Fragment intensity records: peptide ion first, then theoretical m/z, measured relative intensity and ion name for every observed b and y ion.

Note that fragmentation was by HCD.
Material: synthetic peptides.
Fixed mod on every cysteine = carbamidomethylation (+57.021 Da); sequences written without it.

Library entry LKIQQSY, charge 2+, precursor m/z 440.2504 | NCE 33
[766.409,120] y6
[698.420,50] b6
[611.388,40] b5
[525.230,20] y4
[483.329,60] b4
[397.172,50] y3
[355.270,130] b3
[269.113,360] y2
[242.186,250] b2
[182.081,999] y1

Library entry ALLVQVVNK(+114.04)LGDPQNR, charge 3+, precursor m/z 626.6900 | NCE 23
[1079.657,50] b9
[847.471,909] y14^2+
[799.406,160] y7
[790.929,999] y13^2+
[741.395,979] y12^2+
[723.476,70] b7
[686.322,579] y6
[682.898,60] b12^2+
[677.365,430] y11^2+
[629.300,100] y5
[627.831,380] y10^2+
[624.408,130] b6
[596.874,30] b10^2+
[578.297,210] y9^2+
[540.332,90] b9^2+
[525.340,70] b5
[521.275,80] y8^2+
[514.273,470] y4
[400.206,20] y7^2+
[397.281,220] b4
[315.154,20] y5^2+
[298.213,460] b3
[257.640,70] y4^2+
[185.128,420] b2

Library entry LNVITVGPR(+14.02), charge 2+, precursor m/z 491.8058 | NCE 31
[869.520,120] y8
[755.477,559] y7
[656.409,899] y6
[543.325,969] y5
[442.277,170] y4
[440.287,20] b4
[343.209,210] y3
[327.203,380] b3
[286.187,40] y2
[228.134,999] b2
[189.135,30] y1

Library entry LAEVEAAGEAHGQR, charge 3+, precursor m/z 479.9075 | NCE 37
[1124.544,50] y11
[1025.476,460] y10
[896.433,649] y9
[825.396,839] y8
[754.359,999] y7
[697.338,180] y6
[568.295,669] y5
[562.776,40] y11^2+
[513.242,110] y10^2+
[497.258,500] y4
[448.720,260] y9^2+
[413.202,390] y8^2+
[377.683,330] y7^2+
[360.199,549] y3
[349.172,50] y6^2+
[314.171,220] b3
[303.178,50] y2
[284.651,150] y5^2+
[249.133,180] y4^2+
[185.128,779] b2
[175.119,190] y1

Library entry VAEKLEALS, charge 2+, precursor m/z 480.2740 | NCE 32
[860.472,130] y8
[854.498,80] b8
[789.435,120] y7
[741.414,999] b7
[670.377,200] b6
[660.393,50] y6
[541.334,160] b5
[428.250,90] b4
[335.692,20] b6^2+
[300.155,70] b3
[219.134,140] y2
[171.113,290] b2
[106.050,519] y1

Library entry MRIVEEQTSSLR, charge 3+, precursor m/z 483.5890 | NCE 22
[886.445,210] b7
[820.416,40] y7
[758.387,390] b6
[691.373,180] y6
[629.344,500] b5
[563.315,999] y5
[500.301,380] b4
[494.250,200] b8^2+
[475.233,20] y8^2+
[462.267,799] y4
[443.726,200] b7^2+
[410.712,20] y7^2+
[401.233,60] b3
[379.697,270] b6^2+
[375.235,230] y3
[346.190,70] y6^2+
[315.176,120] b5^2+
[288.203,50] y2
[288.149,40] b2
[282.161,100] y5^2+
[250.654,20] b4^2+
[231.637,30] y4^2+
[201.120,20] b3^2+
[175.119,40] y1

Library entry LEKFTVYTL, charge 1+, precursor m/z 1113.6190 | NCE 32
[982.524,519] b8
[881.477,450] b7
[871.492,200] y7
[718.413,999] b6
[619.345,759] b5
[518.297,919] b4
[371.229,480] b3
[243.134,180] b2

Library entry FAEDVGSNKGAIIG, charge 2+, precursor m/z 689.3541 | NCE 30
[1230.632,30] y13
[1189.585,909] b12
[1159.595,200] y12
[1076.501,839] b11
[1030.553,250] y11
[1005.464,90] b10
[948.442,30] b9
[915.526,270] y10
[820.347,40] b8
[816.457,859] y9
[759.436,100] y8
[672.404,70] y7
[619.272,50] b6
[595.296,60] b12^2+
[562.251,170] b5
[558.361,80] y6
[538.754,190] b11^2+
[503.235,90] b10^2+
[463.182,589] b4
[348.155,280] b3
[302.207,50] y3
[219.113,999] b2
[189.123,939] y2